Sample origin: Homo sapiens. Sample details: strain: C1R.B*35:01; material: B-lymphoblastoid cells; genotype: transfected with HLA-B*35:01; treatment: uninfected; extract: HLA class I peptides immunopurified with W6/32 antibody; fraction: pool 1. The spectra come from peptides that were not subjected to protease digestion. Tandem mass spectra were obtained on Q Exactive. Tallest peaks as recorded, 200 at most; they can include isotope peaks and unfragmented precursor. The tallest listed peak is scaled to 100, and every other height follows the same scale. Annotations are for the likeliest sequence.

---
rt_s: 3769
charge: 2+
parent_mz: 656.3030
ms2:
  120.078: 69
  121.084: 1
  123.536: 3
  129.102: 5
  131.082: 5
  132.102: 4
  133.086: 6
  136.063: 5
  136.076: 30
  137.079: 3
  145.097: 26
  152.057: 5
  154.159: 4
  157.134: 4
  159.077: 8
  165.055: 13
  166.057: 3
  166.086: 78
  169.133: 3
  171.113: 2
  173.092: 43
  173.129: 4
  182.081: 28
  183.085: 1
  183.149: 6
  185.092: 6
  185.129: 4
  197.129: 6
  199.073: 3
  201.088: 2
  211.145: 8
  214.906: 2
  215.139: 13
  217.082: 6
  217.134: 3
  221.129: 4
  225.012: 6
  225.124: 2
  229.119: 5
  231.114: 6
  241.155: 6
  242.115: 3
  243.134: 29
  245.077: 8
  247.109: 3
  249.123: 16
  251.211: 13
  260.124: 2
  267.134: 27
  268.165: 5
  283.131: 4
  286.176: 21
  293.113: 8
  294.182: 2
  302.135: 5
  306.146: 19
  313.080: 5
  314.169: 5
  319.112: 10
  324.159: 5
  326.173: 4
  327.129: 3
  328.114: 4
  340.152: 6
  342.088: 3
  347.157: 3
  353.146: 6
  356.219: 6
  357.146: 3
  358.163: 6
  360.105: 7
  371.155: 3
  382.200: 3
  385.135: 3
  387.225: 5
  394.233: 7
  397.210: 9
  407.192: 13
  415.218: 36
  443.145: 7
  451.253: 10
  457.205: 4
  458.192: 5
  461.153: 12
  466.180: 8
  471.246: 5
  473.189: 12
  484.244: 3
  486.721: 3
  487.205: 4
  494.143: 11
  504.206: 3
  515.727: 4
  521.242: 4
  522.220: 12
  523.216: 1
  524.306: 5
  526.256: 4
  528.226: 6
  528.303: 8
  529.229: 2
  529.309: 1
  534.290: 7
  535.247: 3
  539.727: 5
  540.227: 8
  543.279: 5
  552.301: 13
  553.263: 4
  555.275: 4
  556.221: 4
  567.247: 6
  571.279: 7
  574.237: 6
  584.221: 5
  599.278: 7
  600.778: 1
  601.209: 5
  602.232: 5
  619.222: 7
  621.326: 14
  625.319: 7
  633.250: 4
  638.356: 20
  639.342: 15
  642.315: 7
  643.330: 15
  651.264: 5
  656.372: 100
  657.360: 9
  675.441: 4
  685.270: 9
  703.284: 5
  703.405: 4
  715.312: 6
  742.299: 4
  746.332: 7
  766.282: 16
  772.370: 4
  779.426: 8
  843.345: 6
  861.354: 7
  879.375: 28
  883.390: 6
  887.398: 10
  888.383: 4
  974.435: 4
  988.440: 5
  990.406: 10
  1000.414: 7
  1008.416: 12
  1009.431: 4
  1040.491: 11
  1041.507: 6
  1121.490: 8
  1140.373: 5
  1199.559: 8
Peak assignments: 131.082 is internal TG-CO, 145.097 is a2+, 157.134 is internal AI-CO, 159.077 is internal TG, 166.086 is y1+, 173.092 is b2+, 185.129 is internal AI, 199.073 is internal DT-H2O, 215.139 is internal IE-CO, 217.082 is internal DT, 225.124 is internal IE-H2O, 229.119 is internal LD, 242.115 is internal TGT-H2O, 243.134 is internal IE, 245.077 is internal DE, 249.123 is y2-H2O+, 260.124 is internal TGT, 267.134 is y2+, 268.165 is b3-H2O+, 286.176 is b3+, 306.146 is y3-H2O+, 314.169 is internal AIE, 324.159 is y3+, 340.152 is internal ELD-H2O, 356.219 is internal IEL, 358.163 is internal ELD, 360.105 is internal DED, 387.225 is a4+, 397.210 is b4-H2O+, 407.192 is y4-H2O+, 415.218 is b4+, 461.153 is internal DEDT, 471.246 is internal IELD, 473.189 is internal LDED, 487.205 is internal ELDE, 522.220 is y5-H2O+, 528.303 is b5+, 529.309 is b5+ M+1, 540.227 is y5+, 625.319 is b6-H2O+, 643.330 is b6+, 651.264 is y6-H2O+, 766.282 is y7-H2O+, 772.370 is b7+, 879.375 is y8-H2O+, 887.398 is b8+, 988.440 is b9+, 1008.416 is y9-H2O+, 1121.490 is y10-H2O+
First choice: TAIELDEDTGTF
Confidence: 99%
Competing matches: -
Formula: C56H86N12O24
Monoisotopic mass: 1310.5878 Da
Intensity explained: 43%
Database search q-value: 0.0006
From protein: RNA-binding protein FXR1 (FXR1, P51114)
Residues: 251-262
Taxon: Homo sapiens
Precursor neutral mass: 1310.591 Da